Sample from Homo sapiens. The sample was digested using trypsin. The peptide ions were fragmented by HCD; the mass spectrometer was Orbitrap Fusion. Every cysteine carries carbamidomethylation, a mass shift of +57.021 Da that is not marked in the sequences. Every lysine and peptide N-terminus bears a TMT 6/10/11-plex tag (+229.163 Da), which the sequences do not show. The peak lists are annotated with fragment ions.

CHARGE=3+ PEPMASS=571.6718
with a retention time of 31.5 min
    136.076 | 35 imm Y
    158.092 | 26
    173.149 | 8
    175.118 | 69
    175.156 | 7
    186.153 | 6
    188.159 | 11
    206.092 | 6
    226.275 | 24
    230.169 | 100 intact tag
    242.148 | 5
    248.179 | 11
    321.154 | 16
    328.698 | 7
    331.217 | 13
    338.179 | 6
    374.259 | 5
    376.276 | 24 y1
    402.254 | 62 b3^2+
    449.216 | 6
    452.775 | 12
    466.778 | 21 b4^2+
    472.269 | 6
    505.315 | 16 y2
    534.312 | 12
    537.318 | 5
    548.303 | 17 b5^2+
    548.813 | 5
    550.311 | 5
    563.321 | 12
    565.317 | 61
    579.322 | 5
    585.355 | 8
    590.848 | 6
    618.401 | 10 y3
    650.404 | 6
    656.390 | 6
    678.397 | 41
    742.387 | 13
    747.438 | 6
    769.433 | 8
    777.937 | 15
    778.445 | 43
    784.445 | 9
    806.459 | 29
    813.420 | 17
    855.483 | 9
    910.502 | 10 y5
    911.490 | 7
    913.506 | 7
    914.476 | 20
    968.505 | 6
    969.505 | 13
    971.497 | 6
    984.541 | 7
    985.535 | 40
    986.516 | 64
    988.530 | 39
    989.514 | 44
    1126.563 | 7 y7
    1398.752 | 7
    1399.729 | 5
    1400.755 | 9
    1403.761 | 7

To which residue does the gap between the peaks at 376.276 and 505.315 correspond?
The residue mass of glutamate (E) is 129.043, which matches the gap of 129.039.

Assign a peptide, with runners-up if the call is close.
KTDEYLEK, almost certain, 99%

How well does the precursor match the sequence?
The expected m/z is 571.6728, making the error -1.7 ppm.

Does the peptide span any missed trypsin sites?
Yes; the enzyme missed 1, after K1.

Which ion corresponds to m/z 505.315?
The ion y2 accounts for m/z 505.315: the last 2 residues (EK), charge 1+.

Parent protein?
Sphingomyelin phosphodiesterase 4 (SMPD4, Q9NXE4), residues 653 to 660.